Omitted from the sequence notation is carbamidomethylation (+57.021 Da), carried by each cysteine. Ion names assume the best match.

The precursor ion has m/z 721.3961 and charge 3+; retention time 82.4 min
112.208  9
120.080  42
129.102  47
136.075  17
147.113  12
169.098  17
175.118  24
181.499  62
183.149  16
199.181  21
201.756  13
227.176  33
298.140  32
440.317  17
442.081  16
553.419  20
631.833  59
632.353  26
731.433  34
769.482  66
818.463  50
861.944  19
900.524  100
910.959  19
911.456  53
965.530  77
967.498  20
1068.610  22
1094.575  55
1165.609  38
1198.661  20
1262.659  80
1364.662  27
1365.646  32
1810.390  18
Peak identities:
120.080 → imm(F)
129.102 → y1-H2O
147.113 → y1
169.098 → internal-PA
298.140 → internal-PAE
440.317 → b4
631.833 → y11++
632.353 → y5
731.433 → y6
769.482 → b7
818.463 → y7
861.944 → y15++
900.524 → b8
911.456 → y16++
965.530 → y8
1068.610 → b10
1094.575 → y9
1165.609 → y10
1262.659 → y11
Assignment: KLVVLSEMPAEFSVDELKK - 0.99
PTMs: none; From protein: Nuclear transport factor 2 (Ntf2) domain-containing protein (TGME49_243960, S8GF98); Residues: 584-602

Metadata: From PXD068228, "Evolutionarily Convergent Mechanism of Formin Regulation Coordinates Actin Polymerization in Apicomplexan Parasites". Species of origin: Toxoplasma gondii ME49. Conditions of this sample: strain: ME49; extract: in-gel tryptic digest. Peptides were generated by digestion with trypsin. Run on Orbitrap Eclipse.